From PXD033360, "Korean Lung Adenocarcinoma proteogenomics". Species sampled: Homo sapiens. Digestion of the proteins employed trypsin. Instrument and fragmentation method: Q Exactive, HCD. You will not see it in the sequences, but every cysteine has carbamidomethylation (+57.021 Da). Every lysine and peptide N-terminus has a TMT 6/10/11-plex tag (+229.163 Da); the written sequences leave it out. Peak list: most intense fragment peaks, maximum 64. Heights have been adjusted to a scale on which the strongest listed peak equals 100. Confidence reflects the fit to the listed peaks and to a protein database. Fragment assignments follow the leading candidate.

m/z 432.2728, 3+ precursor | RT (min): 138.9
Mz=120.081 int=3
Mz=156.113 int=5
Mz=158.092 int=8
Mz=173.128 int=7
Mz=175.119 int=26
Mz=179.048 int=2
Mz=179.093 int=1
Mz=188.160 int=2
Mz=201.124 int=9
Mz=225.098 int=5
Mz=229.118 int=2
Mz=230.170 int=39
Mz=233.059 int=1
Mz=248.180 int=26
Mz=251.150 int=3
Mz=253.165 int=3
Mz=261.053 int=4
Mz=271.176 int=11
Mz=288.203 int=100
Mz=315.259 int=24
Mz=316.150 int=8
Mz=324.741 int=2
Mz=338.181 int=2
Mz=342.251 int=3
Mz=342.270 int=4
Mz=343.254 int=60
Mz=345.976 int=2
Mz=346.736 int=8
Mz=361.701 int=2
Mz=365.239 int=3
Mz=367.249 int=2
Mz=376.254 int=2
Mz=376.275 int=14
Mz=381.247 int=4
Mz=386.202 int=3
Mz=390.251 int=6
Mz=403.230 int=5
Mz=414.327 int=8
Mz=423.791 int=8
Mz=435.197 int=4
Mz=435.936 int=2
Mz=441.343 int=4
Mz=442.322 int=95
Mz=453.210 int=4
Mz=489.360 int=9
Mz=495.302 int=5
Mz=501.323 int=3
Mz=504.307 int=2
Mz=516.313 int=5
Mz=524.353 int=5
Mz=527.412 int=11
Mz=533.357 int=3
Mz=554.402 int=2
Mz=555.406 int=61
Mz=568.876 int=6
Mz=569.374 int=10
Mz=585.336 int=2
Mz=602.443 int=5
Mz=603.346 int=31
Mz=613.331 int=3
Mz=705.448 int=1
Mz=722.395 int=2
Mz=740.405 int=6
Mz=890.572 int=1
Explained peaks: 175.119 is y1 | 288.203 is y2 | 403.230 is y3 | 516.313 is y4 | 603.346 is y5 | 740.405 is y6 | 343.254 is b1 | 442.322 is b2 | 555.406 is b3 | 346.736 is b4^2+ | 390.251 is b5^2+ | 504.307 is b7^2+ | 158.092 is y1-17 | 271.176 is y2-17 | 386.202 is y3-17 | 585.336 is y5-18 | 722.395 is y6-18 | 361.701 is y6-18^2+ | 381.247 is b5-18^2+ | 495.302 is b7-18^2+ | 315.259 is a1 | 414.327 is a2 | 527.412 is a3 | 173.128 is int. SL-28 | 201.124 is int. SL | 225.098 is int. HS | 229.118 is int. LD | 251.150 is int. LH | 316.150 is int. SLD | 338.181 is int. LHS | 453.210 is int. HSLD | 230.170 is cleaved tag
Candidate: IVLHSLDLR
Estimated confidence: confident, 99%
PTMs: only the fixed ones | Calculated mass: 1293.7972 Da | Bonds covered: 8 of 8 | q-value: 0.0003 | Order not shown by the fragments: none